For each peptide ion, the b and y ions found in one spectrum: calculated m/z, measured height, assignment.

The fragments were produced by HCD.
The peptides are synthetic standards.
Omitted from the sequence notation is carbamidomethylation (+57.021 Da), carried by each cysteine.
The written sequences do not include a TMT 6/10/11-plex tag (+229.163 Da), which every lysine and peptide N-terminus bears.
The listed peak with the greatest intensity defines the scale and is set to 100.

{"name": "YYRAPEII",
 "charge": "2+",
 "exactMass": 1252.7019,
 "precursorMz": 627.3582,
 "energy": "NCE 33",
 "mz_values": [1009.530, 861.483, 712.398, 561.811, 505.269, 471.281, 393.234, 392.221, 245.186, 132.102],
 "intensity_values": [8.0, 9.0, 4.0, 35.0, 100.0, 9.0, 10.0, 13.0, 11.0, 9.0],
 "ion": ["b6", "y7", "b3", "b7^2", "b6^2", "y4", "b1", "b4^2", "y2", "y1"]}

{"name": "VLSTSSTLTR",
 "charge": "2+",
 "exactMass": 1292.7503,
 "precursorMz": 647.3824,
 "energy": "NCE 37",
 "mz_values": [1119.646, 1018.598, 965.526, 905.514, 852.442, 804.466, 765.410, 717.434, 664.362, 630.402, 577.330, 529.355, 490.298, 442.323, 389.251, 329.239, 276.167, 175.119],
 "intensity_values": [20.0, 15.0, 100.0, 38.0, 53.0, 23.0, 15.0, 20.0, 12.0, 18.0, 7.0, 18.0, 6.0, 38.0, 6.0, 84.0, 9.0, 79.0],
 "ion": ["b9", "b8", "y9", "b7", "y8", "b6", "y7", "b5", "y6", "b4", "y5", "b3", "y4", "b2", "y3", "b1", "y2", "y1"]}

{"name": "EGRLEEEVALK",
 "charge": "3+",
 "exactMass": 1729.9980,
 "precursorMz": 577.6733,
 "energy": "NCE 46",
 "mz_values": [1171.616, 1072.547, 943.505, 814.462, 686.904, 685.419, 659.465, 621.830, 586.311, 560.397, 536.777, 489.360, 472.256, 416.234, 407.735, 376.276, 359.213, 343.213, 286.671],
 "intensity_values": [8.0, 15.0, 7.0, 5.0, 3.0, 8.0, 10.0, 8.0, 11.0, 36.0, 43.0, 43.0, 17.0, 9.0, 15.0, 100.0, 18.0, 4.0, 23.0],
 "ion": ["b8", "b7", "b6", "b5", "y10^2", "b4", "y4", "b9^2", "b8^2", "y3", "b7^2", "y2", "b6^2", "b2", "b5^2", "y1", "b1", "b4^2", "b3^2"]}

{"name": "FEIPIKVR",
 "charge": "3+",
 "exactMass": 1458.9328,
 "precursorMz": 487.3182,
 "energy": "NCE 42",
 "mz_values": [1083.709, 954.666, 841.582, 829.502, 744.529, 716.418, 631.445, 619.365, 593.884, 542.358, 506.281, 477.837, 421.295, 377.239, 316.226, 274.187, 175.119],
 "intensity_values": [5.0, 4.0, 38.0, 5.0, 3.0, 4.0, 4.0, 46.0, 18.0, 7.0, 100.0, 16.0, 24.0, 28.0, 2.0, 7.0, 56.0],
 "ion": ["y7", "y6", "y5", "b5", "y4", "b4", "y3", "b3", "b6^2", "y7^2", "b2", "y6^2", "y5^2", "b1", "y3^2", "y2", "y1"]}

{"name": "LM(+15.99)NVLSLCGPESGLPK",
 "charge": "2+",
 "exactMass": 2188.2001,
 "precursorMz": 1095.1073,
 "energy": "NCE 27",
 "mz_values": [1176.632, 1173.614, 1016.601, 1013.583, 816.485, 730.466, 703.401, 643.434, 473.328],
 "intensity_values": [9.1, 9.1, 9.1, 18.2, 18.2, 9.1, 9.1, 9.1, 100.0],
 "ion": ["b8", "y9", "b7", "y8", "b5", "y5", "b4", "y4", "y2"]}

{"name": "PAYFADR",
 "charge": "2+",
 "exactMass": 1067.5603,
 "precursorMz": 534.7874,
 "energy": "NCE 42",
 "mz_values": [894.456, 779.429, 742.352, 708.392, 671.315, 561.323, 508.251, 398.260, 361.183, 327.223, 290.146, 175.119],
 "intensity_values": [15.0, 5.0, 7.0, 17.0, 6.0, 37.0, 6.0, 28.0, 4.0, 1.0, 4.0, 100.0],
 "ion": ["b6", "b5", "y6", "b4", "y5", "b3", "y4", "b2", "y3", "b1", "y2", "y1"]}

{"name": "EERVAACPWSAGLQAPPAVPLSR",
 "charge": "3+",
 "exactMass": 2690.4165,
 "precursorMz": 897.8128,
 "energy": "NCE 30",
 "mz_values": [1855.932, 1486.731, 1415.694, 1363.769, 1328.662, 1276.737, 1259.160, 1205.700, 1148.679, 1110.575, 1102.591, 1061.041, 1045.530, 1035.595, 976.996, 928.470, 907.536, 892.951, 885.499, 836.499, 828.922, 823.954, 772.380, 743.869, 739.446, 708.351, 664.835, 644.357, 642.393, 571.795, 571.356, 523.269, 472.288, 418.753, 370.227, 359.213, 175.119],
 "intensity_values": [6.9, 4.2, 2.8, 8.3, 4.2, 8.3, 4.2, 15.3, 5.6, 11.1, 2.8, 5.6, 8.3, 25.0, 4.2, 80.6, 37.5, 87.5, 5.6, 100.0, 38.9, 2.8, 50.0, 20.8, 22.2, 22.2, 13.9, 2.8, 4.2, 4.2, 2.8, 6.9, 19.4, 48.6, 4.2, 4.2, 5.6],
 "ion": ["b15", "b11", "b10", "y14", "b9", "y13", "b22^2", "y12", "y11", "b19^2", "y21^2", "b18^2", "b7", "y10", "b16^2", "b15^2", "y9", "b14^2", "b6", "y8", "b13^2", "y16^2", "b12^2", "b11^2", "y7", "b10^2", "b9^2", "b3", "y6", "b8^2", "y5", "b7^2", "y4", "y8^2", "y7^2", "b1", "y1"]}

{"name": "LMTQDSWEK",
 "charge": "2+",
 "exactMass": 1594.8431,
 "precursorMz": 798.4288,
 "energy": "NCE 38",
 "mz_values": [1253.603, 1220.582, 1122.563, 1091.539, 1021.515, 905.460, 893.457, 818.428, 778.430, 703.401, 691.398, 575.342, 505.318, 474.295, 376.276, 343.254],
 "intensity_values": [15.0, 12.0, 16.0, 9.0, 12.0, 22.0, 22.0, 69.0, 66.0, 13.0, 26.0, 25.0, 37.0, 51.0, 100.0, 89.0],
 "ion": ["y8", "b8", "y7", "b7", "y6", "b6", "y5", "b5", "y4", "b4", "y3", "b3", "y2", "b2", "y1", "b1"]}

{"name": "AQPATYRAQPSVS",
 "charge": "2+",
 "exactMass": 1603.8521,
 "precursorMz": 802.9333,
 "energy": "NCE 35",
 "mz_values": [1304.659, 1216.664, 1176.601, 1088.605, 1079.548, 1008.511, 907.463, 861.467, 750.412, 744.400, 700.878, 698.403, 657.362, 608.835, 597.356, 544.806, 526.319, 517.262, 509.288, 429.266, 389.203, 301.207, 292.150, 205.118],
 "intensity_values": [7.0, 3.0, 36.0, 2.0, 3.0, 3.0, 3.0, 5.0, 14.0, 2.0, 21.0, 13.0, 3.0, 19.0, 11.0, 3.0, 2.0, 1.0, 11.0, 100.0, 24.0, 78.0, 2.0, 4.0],
 "ion": ["y12", "b9", "y11", "b8", "y10", "y9", "y8", "b6", "b12^2", "y7", "b11^2", "b5", "b10^2", "b9^2", "b4", "b8^2", "b3", "y5", "b7^2", "b2", "y4", "b1", "y3", "y2"]}

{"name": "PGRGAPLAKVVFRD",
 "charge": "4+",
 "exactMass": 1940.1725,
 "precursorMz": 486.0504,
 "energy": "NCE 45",
 "mz_values": [1063.646, 949.578, 703.456, 701.424, 653.922, 637.395, 635.351, 588.869, 551.352, 540.346, 536.283, 532.327, 502.329, 496.808, 475.293, 469.306, 439.774, 437.214, 436.284, 384.244, 383.232, 334.706, 299.187, 290.146, 270.676, 134.045],
 "intensity_values": [9.0, 13.5, 10.1, 20.2, 22.5, 55.1, 42.7, 56.2, 28.1, 15.7, 38.2, 39.3, 25.9, 13.5, 27.0, 40.5, 31.5, 22.5, 100.0, 54.0, 15.7, 37.1, 13.5, 15.7, 39.3, 12.4],
 "ion": ["y7", "b8", "b10^2", "y11^2", "b9^2", "y9^2", "y5", "y8^2", "b12^3", "b3", "y4", "y7^2", "b11^3", "y6^2", "b8^2", "b10^3", "b7^2", "y3", "b9^3", "b2", "b6^2", "b5^2", "b4^2", "y2", "b3^2", "y1"]}

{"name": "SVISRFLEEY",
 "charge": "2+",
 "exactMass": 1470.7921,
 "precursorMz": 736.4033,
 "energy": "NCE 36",
 "mz_values": [1290.725, 1161.683, 1155.604, 1056.536, 1032.640, 943.452, 919.556, 772.488, 645.866, 616.387, 581.345, 529.355, 516.824, 460.282, 440.166, 416.271, 386.748, 317.202, 311.124, 182.081],
 "intensity_values": [3.6, 7.1, 38.1, 33.3, 3.6, 22.6, 2.4, 4.8, 100.0, 20.2, 90.5, 67.9, 20.2, 13.1, 3.6, 47.6, 48.8, 44.0, 4.8, 31.0],
 "ion": ["b9", "b8", "y9", "y8", "b7", "y7", "b6", "b5", "b9^2", "b4", "b8^2", "b3", "b7^2", "b6^2", "y3", "b2", "b5^2", "b1", "y2", "y1"]}

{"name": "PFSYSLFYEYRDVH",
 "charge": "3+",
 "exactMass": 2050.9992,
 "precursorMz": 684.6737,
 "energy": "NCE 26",
 "mz_values": [1363.677, 1241.595, 1128.511, 1071.571, 981.442, 948.972, 924.503, 899.438, 841.924, 818.379, 811.419, 724.387, 689.337, 664.817, 621.301, 564.759, 561.323, 526.273, 491.225, 474.291, 409.693, 370.172, 345.172, 255.145, 156.077],
 "intensity_values": [3.0, 1.0, 14.0, 13.0, 29.0, 50.0, 30.0, 100.0, 4.0, 23.0, 25.0, 9.0, 16.0, 4.0, 5.0, 19.0, 6.0, 5.0, 15.0, 2.0, 3.0, 3.0, 6.0, 56.0, 85.0],
 "ion": ["b9", "y9", "y8", "b7", "y7", "b13^2", "b6", "b12^2", "b11^2", "y6", "b5", "b4", "y5", "y10^2", "y9^2", "y8^2", "b3", "y4", "y7^2", "b2", "y6^2", "y3", "y5^2", "y2", "y1"]}

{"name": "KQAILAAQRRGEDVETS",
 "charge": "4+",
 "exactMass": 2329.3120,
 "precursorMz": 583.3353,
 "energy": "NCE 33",
 "mz_values": [872.453, 808.424, 772.905, 716.363, 708.748, 665.734, 632.711, 594.369, 577.887, 551.354, 542.368, 506.850, 480.313, 450.308, 393.766, 358.247, 336.140, 294.218, 207.098, 106.050],
 "intensity_values": [18.5, 14.8, 11.1, 11.1, 59.3, 18.5, 100.0, 18.5, 18.5, 3.7, 37.0, 48.1, 7.4, 59.3, 44.4, 33.3, 3.7, 44.4, 85.2, 51.9],
 "ion": ["y16^2", "y15^2", "y14^2", "y13^2", "b15^3", "b14^3", "b13^3", "b12^3", "b7^2", "b11^3", "b6^2", "b5^2", "b9^3", "b4^2", "b3^2", "b2^2", "y3", "b1^2", "y2", "y1"]}